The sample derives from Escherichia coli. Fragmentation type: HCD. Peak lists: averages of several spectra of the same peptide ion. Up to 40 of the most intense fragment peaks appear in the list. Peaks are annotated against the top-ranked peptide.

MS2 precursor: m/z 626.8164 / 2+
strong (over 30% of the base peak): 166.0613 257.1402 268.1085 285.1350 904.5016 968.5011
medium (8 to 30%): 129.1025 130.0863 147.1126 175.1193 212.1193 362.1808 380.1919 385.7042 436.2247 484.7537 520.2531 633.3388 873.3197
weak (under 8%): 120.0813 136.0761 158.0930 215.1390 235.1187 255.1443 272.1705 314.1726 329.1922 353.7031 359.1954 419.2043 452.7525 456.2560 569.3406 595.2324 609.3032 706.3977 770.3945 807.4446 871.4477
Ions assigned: 175.1193 = y1, 272.1705 = y2, 419.2043 = y3, 520.2531 = y4, 633.3388 = y5, 770.3945 = y6, 385.7042 = y6++, 871.4477 = y7, 436.2247 = y7++, 968.5011 = y8, 484.7537 = y8++, 285.1350 = b2, 158.0930 = y1-NH3, 255.1443 = y2-NH3, 456.2560 = y4-CH4SO, 569.3406 = y5-CH4SO, 706.3977 = y6-CH4SO, 353.7031 = y6-CH4SO++, 807.4446 = y7-CH4SO, 904.5016 = y8-CH4SO, 452.7525 = y8-CH4SO++, 257.1402 = a2, 215.1390 = int LT, 235.1187 = int HP, 362.1808 = int LTM(ox), 120.0813 = imm(F)
ID: FHPTHLTM(ox)PR (firm, 99%)
Backbone bonds with an ion: 8 of 9; Order taken from the database: F1-H2